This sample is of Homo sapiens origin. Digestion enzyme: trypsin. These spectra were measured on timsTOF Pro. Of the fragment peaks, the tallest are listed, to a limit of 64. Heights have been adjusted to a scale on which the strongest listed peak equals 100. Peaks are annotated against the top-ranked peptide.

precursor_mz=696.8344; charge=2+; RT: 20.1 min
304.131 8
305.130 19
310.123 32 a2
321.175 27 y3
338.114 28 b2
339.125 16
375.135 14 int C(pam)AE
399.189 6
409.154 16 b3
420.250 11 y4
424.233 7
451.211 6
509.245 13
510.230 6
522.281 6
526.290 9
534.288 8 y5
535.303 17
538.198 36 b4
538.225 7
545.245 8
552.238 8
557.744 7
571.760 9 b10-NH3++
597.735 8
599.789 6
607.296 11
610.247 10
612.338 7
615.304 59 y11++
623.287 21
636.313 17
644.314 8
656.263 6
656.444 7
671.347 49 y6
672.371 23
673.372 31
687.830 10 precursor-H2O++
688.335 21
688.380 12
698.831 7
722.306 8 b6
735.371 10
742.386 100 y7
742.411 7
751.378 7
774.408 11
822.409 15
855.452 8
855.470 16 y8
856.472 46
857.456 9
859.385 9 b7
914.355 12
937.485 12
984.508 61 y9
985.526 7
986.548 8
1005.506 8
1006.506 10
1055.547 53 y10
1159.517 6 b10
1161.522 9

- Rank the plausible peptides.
  YC(pam)AEIAHNVSSK
Estimated confidence: 99%

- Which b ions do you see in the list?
  b2, b3, b4, b6, b7 and b10.